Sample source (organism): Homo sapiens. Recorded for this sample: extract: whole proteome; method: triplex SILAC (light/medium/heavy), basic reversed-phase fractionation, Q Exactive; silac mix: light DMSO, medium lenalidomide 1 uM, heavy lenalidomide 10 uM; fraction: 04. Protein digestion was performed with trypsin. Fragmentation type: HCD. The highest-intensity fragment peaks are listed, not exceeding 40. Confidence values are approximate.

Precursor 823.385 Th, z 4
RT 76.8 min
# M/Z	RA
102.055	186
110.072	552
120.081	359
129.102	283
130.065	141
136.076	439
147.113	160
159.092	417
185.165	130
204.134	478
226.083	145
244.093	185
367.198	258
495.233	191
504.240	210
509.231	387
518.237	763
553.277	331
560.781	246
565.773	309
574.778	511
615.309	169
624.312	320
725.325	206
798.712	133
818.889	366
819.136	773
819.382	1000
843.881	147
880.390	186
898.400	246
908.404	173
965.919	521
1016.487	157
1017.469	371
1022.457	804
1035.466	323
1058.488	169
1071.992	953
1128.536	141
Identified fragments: a1 (102.055); imm(H) (110.072); imm(F) (120.081); y1-H2O (129.102); imm(Y) (136.076); y1 (147.113); imm(W) (159.092); y2 (204.134); b2-H2O (226.083); b2 (244.093); y3 (367.198); b8-H2O^2 (509.231); b8^2 (518.237); y4 (553.277); b9-H2O^2 (565.773); b9^2 (574.778); b10-H2O^2 (615.309); b10^2 (624.312); y6 (725.325); parent-H2O^4 (818.889); parent-NH3^4 (819.136); parent-NH3^4 13C (819.382); y14^2 (843.881); b7-H2O (880.390); b7 (898.400); y15^2 (908.404); y16^2 (965.919); y25^3 (1016.487); y17^2 (1022.457); b8 (1035.466); y18^2 (1071.992); y19^2 (1128.536)
Sequence: ENFEHIQHIVIDEAQNFRTEDGDWYGK
Probability: 99%
Calculated mass: 3289.5065 Da
Explained intensity: 88%
Bond coverage: 13 of 26
Source protein: Schlafen family member 11 (SLFN11, Q7Z7L1)
Organism: Homo sapiens
Residues the ladder does not order: E1-N2, F3-Q7, A14-D21, G22-D23